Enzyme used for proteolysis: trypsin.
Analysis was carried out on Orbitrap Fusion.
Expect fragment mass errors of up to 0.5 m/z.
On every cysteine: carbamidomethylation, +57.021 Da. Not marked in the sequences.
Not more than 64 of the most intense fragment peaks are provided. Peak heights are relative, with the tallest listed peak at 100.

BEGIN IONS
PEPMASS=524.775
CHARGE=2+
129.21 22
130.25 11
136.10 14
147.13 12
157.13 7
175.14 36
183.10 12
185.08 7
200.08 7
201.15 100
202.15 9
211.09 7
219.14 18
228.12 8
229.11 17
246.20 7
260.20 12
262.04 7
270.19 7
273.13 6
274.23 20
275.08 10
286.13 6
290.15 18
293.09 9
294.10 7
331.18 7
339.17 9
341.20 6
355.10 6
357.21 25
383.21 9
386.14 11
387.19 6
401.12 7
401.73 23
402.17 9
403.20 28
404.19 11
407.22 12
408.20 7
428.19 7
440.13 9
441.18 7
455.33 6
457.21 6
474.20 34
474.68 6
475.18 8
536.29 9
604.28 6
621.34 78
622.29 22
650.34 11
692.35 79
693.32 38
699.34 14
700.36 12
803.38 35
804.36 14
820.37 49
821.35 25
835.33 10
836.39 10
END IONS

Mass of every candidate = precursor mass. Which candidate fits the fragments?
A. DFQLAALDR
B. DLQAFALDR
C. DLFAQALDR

B

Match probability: 99%
Fragment ions: 201.15 a2 | 692.35 y6 | 621.34 y5 | 820.37 y7 | 693.32 y6 isotope | 175.14 y1 | 803.38 y7-NH3 | 474.20 y4 | 403.20 y3 | 357.21 b3 | 821.35 y7 isotope | 622.29 y5 isotope | 290.15 y2 | 229.11 b2 | 804.36 y7-NH3 isotope | 404.19 y3 isotope | 339.17 b3-H2O | 211.09 b2-H2O | 157.13 y1-H2O | 428.19 b4 | 273.13 y2-NH3 | 457.21 y4-NH3 | 604.28 y5-NH3